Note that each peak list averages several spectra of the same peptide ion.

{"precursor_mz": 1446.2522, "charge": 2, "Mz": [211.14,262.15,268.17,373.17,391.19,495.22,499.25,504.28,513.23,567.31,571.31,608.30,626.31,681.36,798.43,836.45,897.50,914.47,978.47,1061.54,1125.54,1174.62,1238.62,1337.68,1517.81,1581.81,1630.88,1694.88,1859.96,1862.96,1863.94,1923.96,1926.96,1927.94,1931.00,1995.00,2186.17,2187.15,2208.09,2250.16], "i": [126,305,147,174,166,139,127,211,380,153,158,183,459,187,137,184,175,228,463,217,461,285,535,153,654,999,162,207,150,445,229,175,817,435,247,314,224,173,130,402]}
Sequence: VVSIGDINVANDLPFVLFGGM(ox)NVLESR 99%
Modifications: oxidation on M21
Chemical formula: C129H207N33O40S
Calculated monoisotopic mass: 2890.4899 Da
Share of listed intensity explained: 61%
Backbone bonds with an ion: 14 of 26
Protein match: 2-dehydro-3-deoxyphosphooctonate aldolase (kdsA, P0A715)
Protein positions: 5-31
Organism: Escherichia coli
What each peak is: y14 at 1581.81, y14-CH4SO at 1517.81, y11 at 1238.62, y9 at 978.47, y10 at 1125.54, y18 at 1995.00, y2 at 262.15, y11-CH4SO at 1174.62, y18-CH4SO at 1931.00, y9-CH4SO at 914.47, y10-CH4SO at 1061.54, y4 at 504.28, y15 at 1694.88, y17 at 1923.96, b9 at 897.50, int(SIGD) at 373.17, y3 at 391.19, y15-CH4SO at 1630.88, b6 at 571.31, y12 at 1337.68, y17-CH4SO at 1859.96, b3-H2O at 268.17, b8 at 798.43, y20 at 2208.09, int(LP) at 211.14

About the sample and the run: Sampled organism(s): Escherichia coli. The technique used to fragment the peptides was HCD.